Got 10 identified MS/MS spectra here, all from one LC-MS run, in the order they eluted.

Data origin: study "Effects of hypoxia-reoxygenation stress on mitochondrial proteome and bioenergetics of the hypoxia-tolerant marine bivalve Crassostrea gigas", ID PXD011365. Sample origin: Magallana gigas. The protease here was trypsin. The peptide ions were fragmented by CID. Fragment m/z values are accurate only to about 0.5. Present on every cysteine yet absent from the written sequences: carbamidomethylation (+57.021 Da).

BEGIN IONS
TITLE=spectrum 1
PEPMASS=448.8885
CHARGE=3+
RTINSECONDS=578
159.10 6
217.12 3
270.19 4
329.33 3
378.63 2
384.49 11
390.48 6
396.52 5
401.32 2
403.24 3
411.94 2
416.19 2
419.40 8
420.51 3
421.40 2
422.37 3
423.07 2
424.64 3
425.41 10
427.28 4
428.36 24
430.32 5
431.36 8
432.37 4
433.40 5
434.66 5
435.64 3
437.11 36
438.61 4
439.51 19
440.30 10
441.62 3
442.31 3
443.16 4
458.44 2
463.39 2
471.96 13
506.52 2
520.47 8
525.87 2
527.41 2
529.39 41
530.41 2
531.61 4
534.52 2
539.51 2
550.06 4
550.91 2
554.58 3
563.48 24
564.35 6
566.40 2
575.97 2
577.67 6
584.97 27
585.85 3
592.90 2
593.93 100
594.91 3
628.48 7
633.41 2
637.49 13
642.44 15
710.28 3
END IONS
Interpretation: ASEDGKVNTNGPR
Assignment confidence: 99%
Monoisotopic mass: 1343.6430 Da | Precursor mass error: +0.5 ppm | Bonds covered: 5 of 12 | Neutral mass: 1343.644 Da
Interpreted peaks: b2 at 159.10, y3 at 329.33, b4 at 403.24, y12+++ or y4-H2O at 425.41, y9++ at 471.96, y10-H2O++ at 520.47, y10++ at 529.39, y11-H2O++ at 584.97, y11++ at 593.93, y12++ at 637.49

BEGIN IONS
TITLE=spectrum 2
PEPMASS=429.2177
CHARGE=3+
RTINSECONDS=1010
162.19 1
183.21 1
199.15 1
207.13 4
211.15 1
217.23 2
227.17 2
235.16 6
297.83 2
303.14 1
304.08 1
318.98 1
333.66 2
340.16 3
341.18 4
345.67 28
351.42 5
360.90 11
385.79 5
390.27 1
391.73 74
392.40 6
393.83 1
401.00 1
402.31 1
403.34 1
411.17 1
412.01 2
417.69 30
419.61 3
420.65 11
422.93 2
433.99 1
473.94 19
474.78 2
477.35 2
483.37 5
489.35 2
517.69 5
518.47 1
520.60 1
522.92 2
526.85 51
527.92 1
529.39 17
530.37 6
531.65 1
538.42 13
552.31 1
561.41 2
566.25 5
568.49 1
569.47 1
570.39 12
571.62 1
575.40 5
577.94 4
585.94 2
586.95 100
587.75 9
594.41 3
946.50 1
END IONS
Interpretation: IPEPEDKTNSR
Assignment confidence: 99%
Monoisotopic mass: 1284.6310 Da | Precursor mass error: +0.2 ppm | Bonds covered: 5 of 10 | Neutral mass: 1284.631 Da
Interpreted peaks: b3 at 340.16, b6++ at 341.18, y6++ at 360.90, y10+++ at 391.73, y8++ at 473.94, y9-H2O++ at 529.39, y9++ at 538.42, b5 at 566.25, y10-H2O++ at 577.94, y10++ at 586.95

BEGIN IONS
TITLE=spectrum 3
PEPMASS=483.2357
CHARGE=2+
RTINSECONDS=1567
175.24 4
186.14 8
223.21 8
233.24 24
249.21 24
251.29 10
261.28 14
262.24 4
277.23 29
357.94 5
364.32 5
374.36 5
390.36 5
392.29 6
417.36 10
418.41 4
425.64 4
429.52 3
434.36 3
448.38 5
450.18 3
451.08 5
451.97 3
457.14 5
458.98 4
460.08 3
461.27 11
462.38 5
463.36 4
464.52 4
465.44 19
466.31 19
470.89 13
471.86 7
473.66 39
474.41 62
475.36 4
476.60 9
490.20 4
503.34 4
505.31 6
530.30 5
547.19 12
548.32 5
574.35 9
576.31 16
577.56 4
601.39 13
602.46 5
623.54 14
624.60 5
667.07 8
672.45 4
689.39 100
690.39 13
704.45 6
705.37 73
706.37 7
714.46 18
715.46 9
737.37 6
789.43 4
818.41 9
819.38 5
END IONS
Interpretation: FIEANESR
Assignment confidence: 85%
Monoisotopic mass: 964.4614 Da | Precursor mass error: -4.7 ppm | Bonds covered: 6 of 7 | Neutral mass: 964.457 Da
Interpreted peaks: y1 at 175.24, a2 at 233.24, b2 at 261.28, b3 at 390.36, b4 at 461.27, precursor-H2O++ at 474.41, y4 at 505.31, y5 at 576.31, b6 at 704.45, y6 at 705.37, y6 13C at 706.37, y7 at 818.41, y7 13C at 819.38

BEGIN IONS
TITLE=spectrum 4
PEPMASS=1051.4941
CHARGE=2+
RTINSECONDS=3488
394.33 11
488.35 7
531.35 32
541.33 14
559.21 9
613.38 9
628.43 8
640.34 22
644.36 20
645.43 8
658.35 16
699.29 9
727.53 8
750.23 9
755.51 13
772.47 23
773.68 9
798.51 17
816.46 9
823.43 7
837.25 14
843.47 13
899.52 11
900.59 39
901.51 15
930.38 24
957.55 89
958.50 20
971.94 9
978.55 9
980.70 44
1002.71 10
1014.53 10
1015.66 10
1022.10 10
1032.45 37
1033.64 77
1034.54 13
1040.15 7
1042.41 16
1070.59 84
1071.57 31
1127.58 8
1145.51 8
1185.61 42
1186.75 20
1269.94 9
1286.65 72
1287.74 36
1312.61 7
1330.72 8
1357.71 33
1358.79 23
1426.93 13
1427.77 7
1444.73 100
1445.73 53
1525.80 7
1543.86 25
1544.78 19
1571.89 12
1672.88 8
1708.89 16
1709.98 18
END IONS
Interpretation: AATGEEVSATDLGGAQLHCSK
Assignment confidence: 99%
Monoisotopic mass: 2100.9746 Da | Precursor mass error: -0.5 ppm | Bonds covered: 16 of 20 | Neutral mass: 2100.974 Da
Interpreted peaks: y3 at 394.33, y4 at 531.35, b6-H2O at 541.33, b6 at 559.21, b7-H2O at 640.34, y5 at 644.36, y5 13C at 645.43, b7 at 658.35, y6 at 772.47, b9-H2O at 798.51, b9 at 816.46, y7 at 843.47, b10-H2O at 899.52, y8 at 900.59, y9 at 957.55, y9 13C at 958.50, b20++ at 978.55, y19++ at 980.70, b11-H2O at 1014.53, b11 at 1032.45, precursor-H2O++ at 1042.41, y10 at 1070.59, y10 13C at 1071.57, b12-H2O at 1127.58, b12 at 1145.51, y11 at 1185.61, y11 13C at 1186.75, y12 at 1286.65, y12 13C at 1287.74, b15-H2O at 1312.61, b15 at 1330.72, y13 at 1357.71, y13 13C at 1358.79, y14 at 1444.73, y14 13C at 1445.73, y15-H2O at 1525.80, y15 at 1543.86, y15 13C at 1544.78, b17 at 1571.89, y16 at 1672.88, b18 at 1708.89, b18 13C at 1709.98

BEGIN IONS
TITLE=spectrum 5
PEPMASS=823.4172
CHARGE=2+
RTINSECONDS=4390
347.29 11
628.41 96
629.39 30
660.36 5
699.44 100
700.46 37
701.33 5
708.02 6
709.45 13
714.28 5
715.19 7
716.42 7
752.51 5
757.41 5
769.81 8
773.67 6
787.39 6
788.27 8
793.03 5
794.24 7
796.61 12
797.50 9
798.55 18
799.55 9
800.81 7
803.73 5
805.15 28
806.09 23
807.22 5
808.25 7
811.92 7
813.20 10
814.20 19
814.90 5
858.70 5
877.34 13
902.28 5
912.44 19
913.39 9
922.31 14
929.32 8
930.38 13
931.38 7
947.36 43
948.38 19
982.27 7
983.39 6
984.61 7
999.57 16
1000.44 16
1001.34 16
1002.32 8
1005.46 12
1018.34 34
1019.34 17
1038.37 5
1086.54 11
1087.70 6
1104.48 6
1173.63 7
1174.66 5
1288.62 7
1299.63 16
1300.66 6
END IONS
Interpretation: VEEDSSSNVAPALSLK
Assignment confidence: 99%
Monoisotopic mass: 1644.8206 Da | Precursor mass error: -0.5 ppm | Bonds covered: 10 of 15 | Neutral mass: 1644.820 Da
Interpreted peaks: y3 at 347.29, y6 at 628.41, y6 13C at 629.39, y7 at 699.44, y7 13C at 700.46, y14++ at 709.45, y8 at 798.55, y8 13C at 799.55, y9 at 912.44, y9 13C at 913.39, b9-H2O at 929.32, b9-NH3 at 930.38, b9-NH3 13C at 931.38, b9 at 947.36, b9 13C at 948.38, y10 at 999.57, b10 at 1018.34, b10 13C at 1019.34, y11 at 1086.54, y11 13C at 1087.70, y12 at 1173.63, y12 13C at 1174.66, y13 at 1288.62, b13 at 1299.63, b13 13C at 1300.66

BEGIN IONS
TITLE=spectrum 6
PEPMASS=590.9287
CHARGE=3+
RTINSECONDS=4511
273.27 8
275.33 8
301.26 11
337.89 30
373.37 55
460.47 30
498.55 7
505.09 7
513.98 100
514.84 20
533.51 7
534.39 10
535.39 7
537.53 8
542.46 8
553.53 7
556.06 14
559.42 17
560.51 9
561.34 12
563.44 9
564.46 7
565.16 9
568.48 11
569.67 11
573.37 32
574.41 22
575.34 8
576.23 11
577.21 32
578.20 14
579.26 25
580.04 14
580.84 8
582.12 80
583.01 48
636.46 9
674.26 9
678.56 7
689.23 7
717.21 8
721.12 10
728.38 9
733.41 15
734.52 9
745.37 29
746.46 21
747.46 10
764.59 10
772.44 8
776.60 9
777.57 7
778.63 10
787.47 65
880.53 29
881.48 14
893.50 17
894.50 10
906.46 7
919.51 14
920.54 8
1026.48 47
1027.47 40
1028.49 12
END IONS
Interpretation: TSNCNPAPANFSDFTK
Assignment confidence: 90%
Monoisotopic mass: 1769.7679 Da | Precursor mass error: -2.0 ppm | Bonds covered: 3 of 15 | Neutral mass: 1769.764 Da
Interpreted peaks: a3 at 275.33, b6++ at 337.89, y9++ at 513.98, b5 at 577.21, b5 13C at 578.20, b6 at 674.26, b7-NH3 at 728.38, b7 at 745.37, y9 at 1026.48

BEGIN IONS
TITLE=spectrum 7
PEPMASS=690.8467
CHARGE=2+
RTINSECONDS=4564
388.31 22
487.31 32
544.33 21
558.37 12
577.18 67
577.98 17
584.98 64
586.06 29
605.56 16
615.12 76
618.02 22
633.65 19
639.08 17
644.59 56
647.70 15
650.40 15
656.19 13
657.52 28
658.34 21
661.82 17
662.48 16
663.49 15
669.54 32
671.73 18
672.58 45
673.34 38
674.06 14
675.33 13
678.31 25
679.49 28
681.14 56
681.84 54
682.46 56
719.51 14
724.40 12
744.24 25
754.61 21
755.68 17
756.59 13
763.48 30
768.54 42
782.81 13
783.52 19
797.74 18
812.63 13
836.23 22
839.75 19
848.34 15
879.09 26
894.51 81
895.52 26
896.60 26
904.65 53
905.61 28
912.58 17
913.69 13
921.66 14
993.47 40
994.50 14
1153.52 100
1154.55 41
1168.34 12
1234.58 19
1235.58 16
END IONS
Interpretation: NICVMTDSTLVK
Assignment confidence: 99%
Monoisotopic mass: 1379.6789 Da | Precursor mass error: -0.0 ppm | Bonds covered: 6 of 11 | Neutral mass: 1379.679 Da
Interpreted peaks: b3 at 388.31, b4 at 487.31, y10++ at 577.18, y6 at 662.48, precursor-H2O++ at 681.84, b6 at 719.51, y7 at 763.48, y8 at 894.51, y8 13C at 895.52, y9 at 993.47, y9 13C at 994.50, y10 at 1153.52, y10 13C at 1154.55, b11 at 1234.58, b11 13C at 1235.58

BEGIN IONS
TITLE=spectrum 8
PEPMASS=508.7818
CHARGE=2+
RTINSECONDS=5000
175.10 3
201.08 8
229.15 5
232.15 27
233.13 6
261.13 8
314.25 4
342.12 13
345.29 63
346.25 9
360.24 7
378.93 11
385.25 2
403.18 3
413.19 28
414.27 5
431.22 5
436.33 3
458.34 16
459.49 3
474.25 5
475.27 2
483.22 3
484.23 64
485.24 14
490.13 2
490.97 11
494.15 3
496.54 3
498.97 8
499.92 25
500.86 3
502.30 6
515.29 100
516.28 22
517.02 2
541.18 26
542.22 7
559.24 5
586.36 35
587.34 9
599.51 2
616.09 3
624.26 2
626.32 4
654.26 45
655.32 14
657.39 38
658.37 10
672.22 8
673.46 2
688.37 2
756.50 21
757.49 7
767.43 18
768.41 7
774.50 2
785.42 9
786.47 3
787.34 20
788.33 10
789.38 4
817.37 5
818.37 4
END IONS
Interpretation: EMVAAGLLGR
Assignment confidence: 99%
Monoisotopic mass: 1015.5485 Da | Precursor mass error: +0.6 ppm | Bonds covered: 8 of 9 | Neutral mass: 1015.549 Da
Interpreted peaks: y1 at 175.10, y2 at 232.15, b2 at 261.13, b3-H2O at 342.12, y3 at 345.29, b3 at 360.24, y8++ at 378.93, a4 at 403.18, b4-H2O at 413.19, b4-H2O 13C at 414.27, b4 at 431.22, y4 at 458.34, y4 13C at 459.49, a5 at 474.25, b5-H2O at 484.23, b5-H2O 13C at 485.24, precursor-H2O++ at 499.92, b5 at 502.30, y5 at 515.29, y5 13C at 516.28, b6-H2O at 541.18, b6-H2O 13C at 542.22, b6 at 559.24, y6 at 586.36, y6 13C at 587.34, b7-H2O at 654.26, b7-H2O 13C at 655.32, y7 at 657.39, y7 13C at 658.37, y8 at 756.50, b8-H2O at 767.43, b8-H2O 13C at 768.41, b8 at 785.42, b8 13C at 786.47

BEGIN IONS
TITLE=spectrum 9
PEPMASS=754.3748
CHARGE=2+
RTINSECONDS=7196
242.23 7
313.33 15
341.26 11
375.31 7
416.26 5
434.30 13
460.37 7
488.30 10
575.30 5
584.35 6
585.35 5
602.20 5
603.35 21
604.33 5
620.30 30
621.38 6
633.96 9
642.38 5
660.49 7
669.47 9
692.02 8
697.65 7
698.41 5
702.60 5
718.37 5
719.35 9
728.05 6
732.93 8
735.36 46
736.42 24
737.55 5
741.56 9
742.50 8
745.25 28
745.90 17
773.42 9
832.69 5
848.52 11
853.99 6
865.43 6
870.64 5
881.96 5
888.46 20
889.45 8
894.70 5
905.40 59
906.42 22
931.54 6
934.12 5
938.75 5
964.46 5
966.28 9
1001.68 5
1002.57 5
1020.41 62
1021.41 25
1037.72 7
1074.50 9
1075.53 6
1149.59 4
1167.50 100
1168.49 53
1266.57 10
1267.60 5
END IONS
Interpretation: IGAVFDGIDWGTEK
Assignment confidence: 99%
Monoisotopic mass: 1506.7355 Da | Precursor mass error: -0.3 ppm | Bonds covered: 9 of 13 | Neutral mass: 1506.735 Da
Interpreted peaks: b3 at 242.23, a4 at 313.33, b4 at 341.26, y4-H2O at 416.26, y4 at 434.30, a5 at 460.37, b5 at 488.30, a6 at 575.30, y10++ at 584.35, b6 at 603.35, b6 13C at 604.33, y5 at 620.30, y5 13C at 621.38, y11++ at 633.96, b7-H2O at 642.38, y12++ at 669.47, y6-NH3 at 718.37, y6 at 735.36, y6 13C at 736.42, precursor-H2O++ at 745.25, b8 at 773.42, y7 at 848.52, b9 at 888.46, b9 13C at 889.45, y8 at 905.40, y8 13C at 906.42, y9 at 1020.41, y9 13C at 1021.41, b10 at 1074.50, b10 13C at 1075.53, y10-H2O at 1149.59, y10 at 1167.50, y10 13C at 1168.49, y11 at 1266.57, y11 13C at 1267.60

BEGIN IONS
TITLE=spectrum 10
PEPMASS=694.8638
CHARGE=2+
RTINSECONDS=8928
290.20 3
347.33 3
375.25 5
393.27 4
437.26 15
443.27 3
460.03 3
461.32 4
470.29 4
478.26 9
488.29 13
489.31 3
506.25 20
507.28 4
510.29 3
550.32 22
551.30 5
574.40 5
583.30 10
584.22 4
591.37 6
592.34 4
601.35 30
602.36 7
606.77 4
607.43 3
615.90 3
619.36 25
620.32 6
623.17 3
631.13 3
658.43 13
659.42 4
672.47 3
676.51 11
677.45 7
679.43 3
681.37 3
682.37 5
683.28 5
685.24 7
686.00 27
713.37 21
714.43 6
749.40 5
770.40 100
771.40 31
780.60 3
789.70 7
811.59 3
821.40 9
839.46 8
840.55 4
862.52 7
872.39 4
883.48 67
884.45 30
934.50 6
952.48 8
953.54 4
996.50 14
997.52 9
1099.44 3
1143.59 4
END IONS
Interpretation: TGSFILGYIFDR
Assignment confidence: 99%
Monoisotopic mass: 1387.7136 Da | Precursor mass error: -0.4 ppm | Bonds covered: 9 of 11 | Neutral mass: 1387.713 Da
Interpreted peaks: y2 at 290.20, b4-H2O at 375.25, b4 at 393.27, y3 at 437.26, a5 at 478.26, b5-H2O at 488.29, b5-H2O 13C at 489.31, b5 at 506.25, b5 13C at 507.28, y4 at 550.32, y4 13C at 551.30, a6 at 591.37, b6-H2O at 601.35, b6-H2O 13C at 602.36, y10++ at 615.90, b6 at 619.36, b6 13C at 620.32, b7-H2O at 658.43, b7-H2O 13C at 659.42, b7 at 676.51, precursor-H2O++ at 686.00, y5 at 713.37, y5 13C at 714.43, y6 at 770.40, y6 13C at 771.40, b8-H2O at 821.40, b8 at 839.46, b8 13C at 840.55, y7 at 883.48, y7 13C at 884.45, b9-H2O at 934.50, b9 at 952.48, b9 13C at 953.54, y8 at 996.50, y8 13C at 997.52, y9 at 1143.59